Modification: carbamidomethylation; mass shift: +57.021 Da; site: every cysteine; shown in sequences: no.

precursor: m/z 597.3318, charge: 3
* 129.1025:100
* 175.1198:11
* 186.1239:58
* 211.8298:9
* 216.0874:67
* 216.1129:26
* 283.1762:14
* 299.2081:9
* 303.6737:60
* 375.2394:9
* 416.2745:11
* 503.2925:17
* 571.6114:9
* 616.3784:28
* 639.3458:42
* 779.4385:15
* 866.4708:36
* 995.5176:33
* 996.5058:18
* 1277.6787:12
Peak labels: y1 +R at 175.1198; y3 +TV at 375.2394; y4 +Q at 503.2925; y5 +I at 616.3784; y6 +Y at 779.4385; y7 +S at 866.4708; y8 +E at 995.5176; y11 +PGK at 1277.6787; y11^2 at 639.3458; b2 +GK at 186.1239; b3 +I at 299.2081; int(PGK) at 283.1762
Proposed peptides:
  GKIDVPGKESYIQTVR - 99%
Error: +0.1 ppm
Cleavages seen: 10 of 15
Measured neutral mass: 1788.974 Da

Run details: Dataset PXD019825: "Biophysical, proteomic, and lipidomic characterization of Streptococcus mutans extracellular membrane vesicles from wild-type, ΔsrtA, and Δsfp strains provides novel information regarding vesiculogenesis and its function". The sample was prepared from Streptococcus mutans serotype C. Sample details: material: cytoplasmic membrane; medium: Terleckyj defined medium; genotype: wild type. Digestion protease: trypsin. Analysis was carried out on Q Exactive HF.